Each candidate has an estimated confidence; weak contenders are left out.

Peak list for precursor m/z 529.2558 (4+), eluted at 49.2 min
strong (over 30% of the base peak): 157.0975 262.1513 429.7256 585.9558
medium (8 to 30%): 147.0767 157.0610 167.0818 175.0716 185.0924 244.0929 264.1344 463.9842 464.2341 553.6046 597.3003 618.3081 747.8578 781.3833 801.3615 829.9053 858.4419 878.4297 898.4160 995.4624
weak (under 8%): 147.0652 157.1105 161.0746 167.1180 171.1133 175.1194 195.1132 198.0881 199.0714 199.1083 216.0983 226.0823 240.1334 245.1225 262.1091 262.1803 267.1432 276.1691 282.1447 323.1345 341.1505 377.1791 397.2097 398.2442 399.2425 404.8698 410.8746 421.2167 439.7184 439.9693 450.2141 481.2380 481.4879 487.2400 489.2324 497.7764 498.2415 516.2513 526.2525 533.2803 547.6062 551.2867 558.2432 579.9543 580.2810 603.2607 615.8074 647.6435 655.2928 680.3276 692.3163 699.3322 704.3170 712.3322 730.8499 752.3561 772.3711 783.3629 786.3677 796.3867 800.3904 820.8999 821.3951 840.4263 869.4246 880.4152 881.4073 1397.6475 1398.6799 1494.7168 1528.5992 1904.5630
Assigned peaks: 175.1194: y1 +R | 262.1513: y2 +S | 377.1791: y3 +D | 533.2803: y4 +R | 267.1432: y4²⁺ | 858.4419: y7 +PLD | 429.7256: y7²⁺ | 487.2400: y8²⁺ +D | 551.2867: y9²⁺ +K | 615.8074: y10²⁺ +E | 410.8746: y10³⁺ | 680.3276: y11²⁺ +E | 730.8499: y12²⁺ +T | 781.3833: y13²⁺ +T | 829.9053: y14²⁺ +P | 553.6046: y14³⁺ | 878.4297: y15²⁺ +P | 585.9558: y15³⁺ | 618.3081: y16³⁺ +P | 463.9842: y16⁴⁺ | 175.0716: b2 +SS | 869.4246: b16²⁺ | 579.9543: b16³⁺ | 157.1105: y1-H2O | 245.1225: y2-NH3 | 516.2513: y4-NH3 | 840.4263: y7-H2O | 421.2167: y7-NH3²⁺ | 772.3711: y13-H2O²⁺ | 820.8999: y14-H2O²⁺ | 821.3951: y14-NH3²⁺ | 157.0610: b2-H2O | 244.0929: b3-H2O | 147.0767: a2 | 157.0975: SP-CO internal | 167.0818: SP-H2O internal | 167.1180: PP-CO internal | 171.1133: PT-CO internal | 185.0924: SP internal | 195.1132: PP internal | 199.1083: PT internal | 264.1344: SPP-H2O internal | 282.1447: SPP internal | 397.2097: PPTT internal | 526.2525: PPTTE internal | 558.2432: PTTEE internal | 597.3003: PLDRD internal | 655.2928: PPTTEE internal | 464.2341: y16⁴⁺ isotope
Top hit: SSSPPPTTEEKDPLDRDSR - secure
Mods: none | Molecular formula: C86H140N26O36 | Error: +0.8 ppm | Cleavages seen: 15 of 18 | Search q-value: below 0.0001

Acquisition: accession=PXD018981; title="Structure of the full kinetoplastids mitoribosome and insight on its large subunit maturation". The study's record names Leishmania tarentolae and Trypanosoma cruzi cruzi. The sample was digested using trypsin. Setup: Q Exactive, HCD.